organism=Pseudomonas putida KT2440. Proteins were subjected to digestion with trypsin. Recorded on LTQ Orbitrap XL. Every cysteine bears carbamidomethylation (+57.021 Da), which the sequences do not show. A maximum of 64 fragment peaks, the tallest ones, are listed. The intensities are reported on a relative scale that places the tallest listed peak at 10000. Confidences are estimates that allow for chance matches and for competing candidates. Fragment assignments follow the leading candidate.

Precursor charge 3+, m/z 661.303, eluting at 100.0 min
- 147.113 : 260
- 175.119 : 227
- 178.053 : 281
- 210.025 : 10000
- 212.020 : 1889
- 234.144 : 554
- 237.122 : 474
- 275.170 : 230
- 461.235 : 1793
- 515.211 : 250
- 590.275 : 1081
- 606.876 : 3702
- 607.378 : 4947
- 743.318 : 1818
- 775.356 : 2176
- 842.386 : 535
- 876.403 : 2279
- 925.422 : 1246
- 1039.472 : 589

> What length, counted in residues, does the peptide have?
The peptide is 18 residues long.

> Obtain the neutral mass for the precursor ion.
The value is 1980.887 Da, the product of (m/z − 1.00728) and 3.

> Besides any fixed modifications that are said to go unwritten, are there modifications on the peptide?
No modifications to list.

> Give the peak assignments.
147.113 = y1 +K, 275.170 = y2 +Q, 461.235 = y4 +GE, 590.275 = y5 +E, 775.356 = y7 +NA, 876.403 = y8 +T, 1039.472 = y9 +Y, 515.211 = b5, 743.318 = b7 +VE, 842.386 = b8 +V, 925.422 = b9-H2O

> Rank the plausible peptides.
VNGDEVEVTYTNAEGEQK, probability 0.99

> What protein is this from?
Dihydrolipoyl dehydrogenase (lpdA, A0AAD0L7N8), residues 250 to 267.

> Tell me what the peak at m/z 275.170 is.
The peak at m/z 275.170 is y2: the last 2 residues (QK), charge 1+.

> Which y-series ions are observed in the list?
y1, y2, y4, y5, y7, y8 and y9.